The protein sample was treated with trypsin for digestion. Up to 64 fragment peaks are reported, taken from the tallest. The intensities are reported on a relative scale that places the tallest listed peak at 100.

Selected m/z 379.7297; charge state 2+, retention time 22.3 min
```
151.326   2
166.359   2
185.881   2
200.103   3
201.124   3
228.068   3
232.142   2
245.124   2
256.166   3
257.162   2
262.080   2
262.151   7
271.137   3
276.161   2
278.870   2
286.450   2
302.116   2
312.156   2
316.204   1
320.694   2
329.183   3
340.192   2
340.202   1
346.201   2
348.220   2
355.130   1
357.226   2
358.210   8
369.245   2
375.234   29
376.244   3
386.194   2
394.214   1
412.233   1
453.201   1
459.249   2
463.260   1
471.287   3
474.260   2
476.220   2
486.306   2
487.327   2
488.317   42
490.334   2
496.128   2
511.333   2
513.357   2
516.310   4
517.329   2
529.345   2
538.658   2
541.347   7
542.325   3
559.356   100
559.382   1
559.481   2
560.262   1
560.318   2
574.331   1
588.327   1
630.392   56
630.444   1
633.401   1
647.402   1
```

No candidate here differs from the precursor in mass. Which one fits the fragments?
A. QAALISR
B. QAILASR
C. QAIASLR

A
The matched b and y ions number 7 for A, 4 for B and 4 for C.

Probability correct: 99%
Marked peaks: y(2) (262.151), y(3) (375.234), y(4) (488.317), y(5) (559.356), y(6) (630.392), b(2) (200.103), b(3) (271.137), y(2)-NH3 (245.124), y(3)-H2O (357.226), y(3)-NH3 (358.210), y(4)-NH3 (471.287), y(5)-H2O (541.347), y(5)-NH3 (542.325), int. IS (201.124), int. AAL (256.166)